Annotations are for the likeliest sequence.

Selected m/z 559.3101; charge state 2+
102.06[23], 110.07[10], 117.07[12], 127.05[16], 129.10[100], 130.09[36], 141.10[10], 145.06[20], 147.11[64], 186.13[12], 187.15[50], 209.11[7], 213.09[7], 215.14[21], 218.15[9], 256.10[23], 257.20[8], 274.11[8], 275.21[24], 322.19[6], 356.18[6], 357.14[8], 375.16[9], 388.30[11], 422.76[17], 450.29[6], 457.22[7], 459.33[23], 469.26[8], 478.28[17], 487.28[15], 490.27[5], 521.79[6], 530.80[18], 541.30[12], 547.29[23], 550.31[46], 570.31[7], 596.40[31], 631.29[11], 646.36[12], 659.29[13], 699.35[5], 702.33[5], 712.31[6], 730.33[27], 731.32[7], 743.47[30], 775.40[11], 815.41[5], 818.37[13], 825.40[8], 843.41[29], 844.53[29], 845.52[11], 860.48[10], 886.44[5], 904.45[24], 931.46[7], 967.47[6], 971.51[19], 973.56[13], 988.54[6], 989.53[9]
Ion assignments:
m/z 129.10: y1-H2O
m/z 147.11: y1
m/z 550.31: precursor-H2O²⁺
m/z 130.09: y1-NH3
m/z 596.40: y5
m/z 743.47: y6
m/z 843.41: b8
m/z 730.33: b7
m/z 275.21: y2
m/z 459.33: y4
m/z 102.06: imm(E)
m/z 256.10: b3-H2O
m/z 145.06: b2
m/z 971.51: b9
m/z 530.80: y9²⁺
m/z 422.76: y7²⁺
m/z 478.28: y8-H2O²⁺
m/z 127.05: b2-H2O
m/z 487.28: y8²⁺
m/z 973.56: y8
m/z 659.29: b6
m/z 117.07: a2
m/z 388.30: y3
m/z 631.29: a6
m/z 110.07: imm(H)
m/z 375.16: b4
m/z 357.14: b4-H2O
m/z 469.26: internal FHAL
m/z 825.40: b8-H2O
m/z 274.11: b3
m/z 257.20: y2-H2O
m/z 209.11: internal HA
m/z 457.22: internal TFHA
m/z 712.31: b7-H2O
m/z 450.29: internal HALK
m/z 356.18: internal FHA
m/z 322.19: internal HAL
m/z 521.79: y9-H2O²⁺
m/z 702.33: a7
Top hit: GSETFHALKK
Match probability: 99%
Modifications: none | Chemical formula: C50H80N14O15 | Calculated monoisotopic mass: 1116.5928 Da | Explained intensity: 70% | Bond coverage: 9 of 9 | Termini: one end was not made by the enzyme | Stretches of unproven order: none

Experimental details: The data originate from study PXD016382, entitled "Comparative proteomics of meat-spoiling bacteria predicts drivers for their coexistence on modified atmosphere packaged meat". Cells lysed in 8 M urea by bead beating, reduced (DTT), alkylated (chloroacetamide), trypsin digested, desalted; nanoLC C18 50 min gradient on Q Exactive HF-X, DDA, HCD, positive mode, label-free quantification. Conditions of this sample: material: bacterial cells; medium: meat simulation medium; time: exponential growth phase. Enzymatic digestion was performed using trypsin. The fragmentation method was HCD, and the measurements were made on Q Exactive HF-X.